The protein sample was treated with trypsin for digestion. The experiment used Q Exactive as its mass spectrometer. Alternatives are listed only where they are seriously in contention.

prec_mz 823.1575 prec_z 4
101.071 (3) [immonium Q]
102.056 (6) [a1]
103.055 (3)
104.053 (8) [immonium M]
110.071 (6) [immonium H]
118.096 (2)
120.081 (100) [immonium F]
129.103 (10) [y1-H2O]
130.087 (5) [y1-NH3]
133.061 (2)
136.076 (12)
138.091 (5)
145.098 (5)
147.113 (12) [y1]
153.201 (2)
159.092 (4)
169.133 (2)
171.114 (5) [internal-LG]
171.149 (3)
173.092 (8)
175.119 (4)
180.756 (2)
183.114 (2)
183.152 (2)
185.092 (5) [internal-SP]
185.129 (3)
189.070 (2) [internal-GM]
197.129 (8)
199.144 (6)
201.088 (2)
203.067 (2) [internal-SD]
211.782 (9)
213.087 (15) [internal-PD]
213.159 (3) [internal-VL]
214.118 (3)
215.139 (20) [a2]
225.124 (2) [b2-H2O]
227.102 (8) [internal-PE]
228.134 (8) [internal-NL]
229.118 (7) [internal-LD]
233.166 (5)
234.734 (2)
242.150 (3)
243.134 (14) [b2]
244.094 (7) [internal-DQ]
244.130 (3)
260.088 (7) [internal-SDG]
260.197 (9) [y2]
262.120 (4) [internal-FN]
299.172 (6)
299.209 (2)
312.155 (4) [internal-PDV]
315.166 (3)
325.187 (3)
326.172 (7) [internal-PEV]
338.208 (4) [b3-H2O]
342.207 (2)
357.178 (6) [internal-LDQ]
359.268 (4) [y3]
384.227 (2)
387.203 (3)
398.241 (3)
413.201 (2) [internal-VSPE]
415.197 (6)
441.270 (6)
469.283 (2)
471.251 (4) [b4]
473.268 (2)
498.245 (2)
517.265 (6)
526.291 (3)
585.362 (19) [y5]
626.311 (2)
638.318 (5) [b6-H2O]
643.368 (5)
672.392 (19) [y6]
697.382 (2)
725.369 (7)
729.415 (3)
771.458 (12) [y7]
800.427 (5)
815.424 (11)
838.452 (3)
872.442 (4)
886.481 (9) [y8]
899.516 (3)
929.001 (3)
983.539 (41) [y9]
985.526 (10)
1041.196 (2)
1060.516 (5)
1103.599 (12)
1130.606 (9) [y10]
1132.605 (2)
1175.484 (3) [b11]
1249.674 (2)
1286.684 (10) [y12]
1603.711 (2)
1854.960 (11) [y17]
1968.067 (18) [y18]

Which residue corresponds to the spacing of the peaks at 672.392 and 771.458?
The residue matching the gap of 99.066 is valine (V), residue mass 99.068.

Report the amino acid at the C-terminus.
K = lysine.

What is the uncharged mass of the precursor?
3288.601 Da, which is the difference m/z − 1.00728 multiplied by 4.

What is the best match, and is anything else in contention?
1. EILDQGMESDGFIFNLGHGVFPDVSPEVLK (almost certain, 99%)

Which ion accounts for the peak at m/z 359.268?
Assignment for m/z 359.268: y3, i.e. the last 3 residues (VLK), charge 1+.

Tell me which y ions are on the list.
y1, y2, y3, y5, y6, y7, y8, y9, y10, y12, y17 and y18.

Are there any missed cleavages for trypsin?
No, none.

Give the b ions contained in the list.
b2, b4 and b11.